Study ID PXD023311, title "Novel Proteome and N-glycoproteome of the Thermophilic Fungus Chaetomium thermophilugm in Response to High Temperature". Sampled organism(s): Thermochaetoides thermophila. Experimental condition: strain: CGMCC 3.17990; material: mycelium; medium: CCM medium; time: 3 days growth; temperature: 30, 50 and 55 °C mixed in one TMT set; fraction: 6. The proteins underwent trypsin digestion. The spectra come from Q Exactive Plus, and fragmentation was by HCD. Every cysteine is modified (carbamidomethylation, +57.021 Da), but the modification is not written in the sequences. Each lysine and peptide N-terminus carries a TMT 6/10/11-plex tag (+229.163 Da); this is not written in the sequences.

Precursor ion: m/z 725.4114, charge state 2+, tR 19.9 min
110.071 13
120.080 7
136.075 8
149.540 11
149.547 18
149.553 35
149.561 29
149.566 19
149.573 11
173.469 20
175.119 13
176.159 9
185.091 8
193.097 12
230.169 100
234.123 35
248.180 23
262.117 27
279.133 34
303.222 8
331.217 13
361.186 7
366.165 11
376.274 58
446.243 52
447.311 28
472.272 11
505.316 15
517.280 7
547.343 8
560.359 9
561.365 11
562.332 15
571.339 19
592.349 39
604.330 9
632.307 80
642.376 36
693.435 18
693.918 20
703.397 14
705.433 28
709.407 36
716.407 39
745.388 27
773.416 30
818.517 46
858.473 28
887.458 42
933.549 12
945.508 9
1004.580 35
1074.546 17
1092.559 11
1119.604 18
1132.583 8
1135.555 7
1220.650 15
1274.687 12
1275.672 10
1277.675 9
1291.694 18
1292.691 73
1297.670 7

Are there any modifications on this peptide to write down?
No.

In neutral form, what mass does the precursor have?
It comes to 1448.808 Da, via (m/z − 1.00728) × 2.

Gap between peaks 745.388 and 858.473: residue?
A difference of 113.085 is observed; it matches leucine or isoleucine (L/I), residue mass 113.084.

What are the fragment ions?
230.169  tag ion
303.222  a1
331.217  b1
376.274  y1
446.243  b2
505.316  y2
517.280  b3
592.349  y3
632.307  b4
705.433  y4
716.407  p-H2O 2+
745.388  b5
818.517  y5
858.473  b6
933.549  y6
945.508  b7
1004.580  y7
1074.546  b8
1119.604  y8

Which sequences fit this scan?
{"TDADILSEK": "99%"}

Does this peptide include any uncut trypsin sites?
Count: 0.

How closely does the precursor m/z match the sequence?
That is an error of -3.2 ppm, since the calculated m/z is 725.4137.

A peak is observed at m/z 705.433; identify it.
The ion y4 gives the peak at m/z 705.433; it corresponds to the last 4 residues (LSEK), charge 1+.

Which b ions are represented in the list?
b1, b2, b3, b4, b5, b6, b7 and b8.